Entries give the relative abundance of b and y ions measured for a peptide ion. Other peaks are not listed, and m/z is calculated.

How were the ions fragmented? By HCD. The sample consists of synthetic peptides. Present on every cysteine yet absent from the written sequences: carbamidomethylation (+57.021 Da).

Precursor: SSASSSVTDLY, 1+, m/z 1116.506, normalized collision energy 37
175.0713|94 (b2+)
182.0812|20 (y1+)
246.1084|84 (b3+)
295.1652|23 (y2+)
333.1405|100 (b4+)
420.1725|23 (b5+)
507.2045|11 (b6+)

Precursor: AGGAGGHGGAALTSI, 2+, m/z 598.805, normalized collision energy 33
110.0706|3 (H immonium)
129.0659|4 (b2+)
132.1019|29 (y1+)
186.0873|8 (b3+)
219.1339|100 (y2+)
257.1244|4 (b4+)
320.1816|17 (y3+)
347.1568|5 (b10++)
382.6754|12 (b11++)
433.2657|2 (y4+)
439.2174|8 (b12++)
489.7412|9 (b13++)
508.2263|20 (b7+)
533.2573|3 (b14++)
565.2477|8 (b8+)
622.2692|9 (b9+)
693.3063|35 (b10+)
764.3434|86 (b11+)
877.4275|67 (b12+)
940.4847|2 (y11+)
978.4752|20 (b13+)
1065.5072|6 (b14+)

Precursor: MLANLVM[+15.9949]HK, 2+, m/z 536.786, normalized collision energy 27
147.1128|6 (y1+)
245.1318|63 (b2+)
284.1717|11 (y2+)
316.1689|18 (b3+)
322.1834|1 (y5++)
379.2049|5 (y6++)
414.7234|49 (y7++)
430.2119|8 (b4+)
431.2071|17 (y3+)
463.7330|1 (b8++)
471.2655|34 (y8++)
530.2755|34 (y4+)
543.2960|8 (b5+)
642.3643|2 (b6+)
643.3596|16 (y5+)
757.4025|35 (y6+)
789.3997|1 (b7+)
828.4396|100 (y7+)
926.4587|2 (b8+)
941.5237|14 (y8+)

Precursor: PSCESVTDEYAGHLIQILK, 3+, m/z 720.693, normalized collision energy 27
147.1128|54 (y1+)
185.0921|65 (b2+)
260.1969|47 (y2+)
345.1227|21 (b3+)
373.2809|22 (y3+)
432.7869|31 (y7++)
461.2976|22 (y8++)
474.1653|50 (b4+)
496.8162|22 (y9++)
501.3395|18 (y4+)
561.1973|14 (b5+)
578.3478|21 (y10++)
614.4236|25 (y5+)
642.8691|33 (y11++)
660.2657|13 (b6+)
717.2855|33 (b13++)
727.5076|28 (y6+)
750.9065|52 (y13++)
761.3134|7 (b7+)
773.8276|20 (b14++)
800.4407|28 (y14++)
830.3696|21 (b15++)
843.9567|78 (y15++)
864.5665|17 (y7+)
876.3404|23 (b8+)
894.3989|45 (b16++)
908.4780|49 (y16++)
921.5880|52 (y8+)
950.9409|22 (b17++)
988.4933|95 (y17++)
992.6251|31 (y9+)
1005.3830|23 (b9+)
1032.0093|100 (y18++)
1155.6885|11 (y10+)
1284.7311|7 (y11+)
1500.8057|8 (y13+)

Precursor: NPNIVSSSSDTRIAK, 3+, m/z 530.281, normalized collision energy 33
147.1128|46 (y1+)
212.1030|35 (b2+)
218.1499|11 (y2+)
294.6950|34 (y5++)
326.1459|8 (b3+)
395.7245|11 (y7++)
439.2299|22 (b4+)
439.2405|22 (y8++)
482.7565|25 (y9++)
526.2725|100 (y10++)
575.8068|60 (y11++)
588.3828|20 (y5+)
632.3488|24 (y12++)
686.3468|5 (b13++)
689.3702|20 (y13++)
703.4097|12 (y6+)
712.3624|9 (b7+)
721.8654|8 (b14++)
790.4418|16 (y7+)
877.4738|14 (y8+)
964.5058|13 (y9+)
1051.5378|25 (y10+)
1150.6062|5 (y11+)

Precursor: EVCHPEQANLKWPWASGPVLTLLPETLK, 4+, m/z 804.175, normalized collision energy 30
147.1128|7 (y1+)
229.1183|4 (b2+)
260.1969|3 (y2+)
294.1736|3 (y5++)
361.2445|9 (y3+)
457.7815|2 (y8++)
476.2031|3 (b8++)
514.3235|2 (y9++)
526.2078|8 (b4+)
533.2245|2 (b9++)
587.3399|100 (y5+)
589.7666|3 (b10++)
592.6156|2 (b14+++)
612.3841|12 (y11++)
616.2946|2 (b15+++)
653.8141|5 (b11++)
664.3124|3 (b17+++)
696.6634|6 (b18+++)
700.4240|69 (y6+)
729.6862|3 (b19+++)
746.8537|14 (b12++)
767.3809|5 (b20+++)
801.0634|4 (b21+++)
813.5081|40 (y7+)
888.4197|6 (b14++)
914.5557|73 (y8+)
923.9383|14 (b15++)
951.3989|5 (b8+)
967.4543|8 (b16++)
995.9651|42 (b17++)
1027.6398|27 (y9+)
1094.0256|21 (b19++)
1150.5676|5 (b20++)
1178.5259|9 (b10+)
1306.6208|4 (b11+)

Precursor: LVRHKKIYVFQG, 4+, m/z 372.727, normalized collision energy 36
213.1598|21 (b2+)
317.7110|30 (b5++)
369.2609|70 (b3+)
379.9134|8 (b9+++)
381.7585|53 (b6++)
438.3005|50 (b7++)
506.3198|78 (b4+)
519.8322|87 (b8++)
569.3664|100 (b9++)
634.4147|80 (b5+)
762.5097|59 (b6+)
875.5938|25 (b7+)
1038.6571|9 (b8+)

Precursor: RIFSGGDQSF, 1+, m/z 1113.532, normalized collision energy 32
270.1924|1 (b2+)
417.2609|2 (b3+)
504.2929|2 (b4+)
561.3143|2 (b5+)
618.3358|4 (b6+)
733.3628|100 (b7+)
861.4213|4 (b8+)
948.4534|5 (b9+)
957.4312|2 (y9+)

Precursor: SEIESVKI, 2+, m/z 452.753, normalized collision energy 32
132.1019|8 (y1+)
217.0819|100 (b2+)
260.1969|69 (y2+)
330.1660|26 (b3+)
344.7156|3 (y6++)
359.2653|10 (y3+)
446.2973|29 (y4+)
459.2086|2 (b4+)
546.2406|1 (b5+)
575.3399|48 (y5+)
688.4240|47 (y6+)
773.4039|1 (b7+)
817.4666|3 (y7+)

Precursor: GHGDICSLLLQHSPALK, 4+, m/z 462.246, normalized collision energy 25
147.1128|16 (y1+)
195.0876|10 (b2+)
218.1308|3 (y6+++)
252.1091|4 (b3+)
260.1969|6 (y2+)
320.6290|6 (b6++)
326.6925|5 (y6++)
364.1451|6 (b7++)
367.1360|25 (b4+)
390.7218|6 (y7++)
428.2867|15 (y4+)
447.2638|33 (y8++)
456.2552|8 (y12+++)
480.2201|42 (b5+)
503.8058|71 (y9++)
515.3188|17 (y5+)
560.3478|25 (y10++)
603.8639|100 (y11++)
640.2508|11 (b6+)
652.3777|17 (y6+)
683.8792|6 (y12++)
727.2828|16 (b7+)
780.4363|11 (y7+)
840.3669|4 (b8+)
893.5203|8 (y8+)
1006.6044|4 (y9+)

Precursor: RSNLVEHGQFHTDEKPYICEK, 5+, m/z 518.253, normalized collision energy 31
147.1128|23 (y1+)
236.1373|3 (b4++)
244.1404|3 (b2+)
276.1554|6 (y2+)
285.6715|3 (b5++)
358.1833|52 (b3+)
405.1967|27 (y6++)
418.7223|11 (b7++)
435.8864|5 (b11+++)
436.1860|22 (y3+)
447.2330|5 (b8++)
469.2442|8 (y7++)
471.2674|100 (b4+)
507.9113|9 (b13+++)
511.2623|20 (b9++)
533.7655|8 (y8++)
549.2701|25 (y4+)
550.9255|6 (b14+++)
570.3358|31 (b5+)
584.6068|7 (y14+++)
584.7965|12 (b10++)
591.2790|3 (y9++)
593.6238|11 (b15+++)
630.2931|33 (y15+++)
641.8029|19 (y10++)
653.3260|14 (b11++)
673.3073|8 (y16+++)
699.3784|28 (b6+)
703.8499|5 (b12++)
706.3301|10 (y17+++)
710.3323|6 (y11++)
712.3334|18 (y5+)
761.3633|4 (b13++)
783.8665|3 (y12++)
809.3862|46 (y6+)
825.8846|5 (b14++)
836.4373|3 (b7+)
876.4065|13 (y14++)
937.4811|4 (y7+)
1066.5238|4 (y8+)

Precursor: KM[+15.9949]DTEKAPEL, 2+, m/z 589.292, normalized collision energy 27
132.1019|2 (y1+)
261.1445|4 (y2+)
276.1376|6 (b2+)
358.1973|100 (y3+)
391.1646|6 (b3+)
429.2344|20 (y4+)
459.2235|10 (b8++)
523.7448|51 (b9++)
525.2446|3 (y9++)
621.2549|10 (b5+)
686.3719|7 (y6+)
749.3498|15 (b6+)
787.4196|9 (y7+)
820.3869|62 (b7+)
902.4465|19 (y8+)
1046.4823|4 (b9+)
1049.4819|26 (y9+)

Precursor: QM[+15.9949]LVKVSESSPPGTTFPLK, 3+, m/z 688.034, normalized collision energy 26
147.1128|5 (y1+)
260.1969|1 (y2+)
276.1013|3 (b2+)
357.2496|6 (y3+)
389.1853|1 (b3+)
430.7475|5 (y8++)
479.2738|100 (y9++)
488.2537|3 (b4+)
504.3181|1 (y4+)
522.7899|2 (y10++)
553.2816|3 (b10++)
601.8079|2 (b11++)
763.4349|3 (y7+)
787.9249|1 (y15++)
837.4590|3 (y16++)
860.4876|39 (y8+)
894.0011|4 (y17++)
957.5404|31 (y9+)
1018.5237|1 (b9+)
1044.5724|5 (y10+)
1105.5558|7 (b10+)
1131.6045|3 (y11+)
1260.6471|1 (y12+)